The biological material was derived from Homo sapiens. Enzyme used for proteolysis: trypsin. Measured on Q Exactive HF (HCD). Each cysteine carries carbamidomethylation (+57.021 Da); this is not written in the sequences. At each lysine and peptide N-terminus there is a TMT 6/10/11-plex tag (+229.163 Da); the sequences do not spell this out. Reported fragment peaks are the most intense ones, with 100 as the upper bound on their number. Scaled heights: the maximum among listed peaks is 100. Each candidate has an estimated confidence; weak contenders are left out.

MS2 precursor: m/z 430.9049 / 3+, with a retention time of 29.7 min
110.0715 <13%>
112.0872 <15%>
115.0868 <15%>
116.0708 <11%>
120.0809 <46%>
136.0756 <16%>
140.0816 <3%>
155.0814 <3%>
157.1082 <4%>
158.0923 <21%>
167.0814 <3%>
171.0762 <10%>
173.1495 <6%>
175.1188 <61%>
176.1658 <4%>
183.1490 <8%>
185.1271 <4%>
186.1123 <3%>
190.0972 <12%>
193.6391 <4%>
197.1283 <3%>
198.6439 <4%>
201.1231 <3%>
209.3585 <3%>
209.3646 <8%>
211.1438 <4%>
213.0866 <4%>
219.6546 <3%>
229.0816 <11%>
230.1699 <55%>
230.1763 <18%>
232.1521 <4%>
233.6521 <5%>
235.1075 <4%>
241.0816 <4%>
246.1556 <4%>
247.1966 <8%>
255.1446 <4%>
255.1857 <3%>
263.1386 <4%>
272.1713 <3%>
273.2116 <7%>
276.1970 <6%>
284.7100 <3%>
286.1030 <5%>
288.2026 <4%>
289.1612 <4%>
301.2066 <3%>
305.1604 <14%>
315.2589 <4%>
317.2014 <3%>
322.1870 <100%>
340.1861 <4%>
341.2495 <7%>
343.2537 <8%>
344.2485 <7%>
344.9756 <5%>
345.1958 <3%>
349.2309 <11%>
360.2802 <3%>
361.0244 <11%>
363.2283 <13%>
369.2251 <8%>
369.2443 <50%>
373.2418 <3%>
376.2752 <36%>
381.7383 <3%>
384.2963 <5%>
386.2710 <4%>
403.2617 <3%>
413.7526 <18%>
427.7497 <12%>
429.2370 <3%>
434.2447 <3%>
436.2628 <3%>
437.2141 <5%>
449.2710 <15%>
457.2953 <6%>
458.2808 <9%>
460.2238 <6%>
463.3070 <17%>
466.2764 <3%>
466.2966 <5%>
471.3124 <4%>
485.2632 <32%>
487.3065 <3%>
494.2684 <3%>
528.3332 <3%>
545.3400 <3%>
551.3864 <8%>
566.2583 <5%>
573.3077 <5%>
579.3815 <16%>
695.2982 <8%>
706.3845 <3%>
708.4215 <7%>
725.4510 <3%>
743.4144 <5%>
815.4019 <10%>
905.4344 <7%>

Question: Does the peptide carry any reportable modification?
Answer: No, there is none to report.

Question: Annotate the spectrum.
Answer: 175.12 = y1 | 322.19 = y2 | 437.21 = y3 | 566.26 = y4 | 695.30 = y5 | 905.43 = y7 | 386.27 = b1 | 193.64 = b1 2+ | 725.45 = b4 | 363.23 = b4 2+ | 427.75 = b5 2+ | 485.26 = b6 2+ | 157.11 = y1-H2O | 158.09 = y1-NH3 | 305.16 = y2-NH3 | 466.30 = b2-NH3 | 233.65 = b2-NH3 2+ | 579.38 = b3-NH3 | 708.42 = b4-NH3 | 340.19 = int(PLE) | 112.09 = immonium R-NH3 | 120.08 = immonium F | 230.17 = intact tag

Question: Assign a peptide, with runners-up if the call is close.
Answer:
1. RPLEEDFR (99%)

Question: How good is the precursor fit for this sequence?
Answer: The expected m/z is 430.9050, making the error -0.2 ppm.

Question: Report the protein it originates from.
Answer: RNA-binding protein 12B (RBM12B, Q8IXT5), residues 629 to 636.

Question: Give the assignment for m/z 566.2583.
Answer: m/z 566.2583 corresponds to y4, i.e. the last 4 residues (EDFR), charge 1+.

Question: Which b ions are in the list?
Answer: b1, b4, b5 and b6.